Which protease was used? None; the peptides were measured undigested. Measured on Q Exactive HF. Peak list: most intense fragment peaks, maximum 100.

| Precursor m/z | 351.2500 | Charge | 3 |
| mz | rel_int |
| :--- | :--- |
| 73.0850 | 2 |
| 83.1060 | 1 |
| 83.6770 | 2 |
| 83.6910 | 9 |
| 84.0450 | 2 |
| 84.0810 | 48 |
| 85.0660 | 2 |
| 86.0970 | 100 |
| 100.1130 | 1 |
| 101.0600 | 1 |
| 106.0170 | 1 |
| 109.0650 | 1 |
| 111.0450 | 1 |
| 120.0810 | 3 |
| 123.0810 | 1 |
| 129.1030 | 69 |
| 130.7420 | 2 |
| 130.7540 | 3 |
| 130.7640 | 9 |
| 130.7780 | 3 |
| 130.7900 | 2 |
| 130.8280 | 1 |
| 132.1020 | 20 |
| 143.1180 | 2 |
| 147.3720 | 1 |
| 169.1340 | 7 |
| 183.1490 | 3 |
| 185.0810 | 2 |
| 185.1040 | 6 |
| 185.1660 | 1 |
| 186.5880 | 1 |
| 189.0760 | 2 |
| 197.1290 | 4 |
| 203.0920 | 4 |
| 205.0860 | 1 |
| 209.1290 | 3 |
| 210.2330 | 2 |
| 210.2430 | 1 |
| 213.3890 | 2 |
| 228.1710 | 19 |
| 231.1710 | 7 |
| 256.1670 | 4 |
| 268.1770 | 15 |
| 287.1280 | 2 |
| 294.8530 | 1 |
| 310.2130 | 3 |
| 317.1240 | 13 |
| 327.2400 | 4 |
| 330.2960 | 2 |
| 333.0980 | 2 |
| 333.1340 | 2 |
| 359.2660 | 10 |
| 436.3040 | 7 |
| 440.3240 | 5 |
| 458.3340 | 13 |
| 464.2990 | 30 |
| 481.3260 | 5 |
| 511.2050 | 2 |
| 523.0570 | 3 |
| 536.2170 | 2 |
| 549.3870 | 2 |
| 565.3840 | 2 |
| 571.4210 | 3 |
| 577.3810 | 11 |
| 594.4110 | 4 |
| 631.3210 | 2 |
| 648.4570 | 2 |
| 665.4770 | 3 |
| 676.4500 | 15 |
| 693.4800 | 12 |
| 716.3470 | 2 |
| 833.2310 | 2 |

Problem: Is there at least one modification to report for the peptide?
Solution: No, nothing to report.

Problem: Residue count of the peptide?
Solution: 9 residues long.

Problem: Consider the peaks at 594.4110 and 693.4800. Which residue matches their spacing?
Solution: The difference is 99.0690, which corresponds to valine (V), residue mass 99.0684.

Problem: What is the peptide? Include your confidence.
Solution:
- KRPVIVKVL | confident

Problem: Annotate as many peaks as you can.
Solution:
- 86.10: Imm-L/I
- 84.08: Imm-K-NH3
- 464.30: b4-NH3
- 132.10: y1
- 228.17: int. VK
- 268.18: b2-NH3
- 676.45: b6-NH3
- 458.33: y4
- 693.48: b6
- 577.38: b5-NH3
- 359.27: y3
- 169.13: int. PV-CO
- 231.17: y2
- 440.32: y4-H2O
- 481.33: b4
- 594.41: b5
- 327.24: int. VKV
- 197.13: int. PV
- 310.21: int. PVI
- 571.42: y5

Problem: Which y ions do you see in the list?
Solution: y1, y2, y3, y4 and y5.

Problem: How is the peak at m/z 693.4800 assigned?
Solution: It is b6 at m/z 693.4800: the first 6 residues (KRPVIV), charge 1+.

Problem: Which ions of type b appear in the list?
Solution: b4, b5 and b6.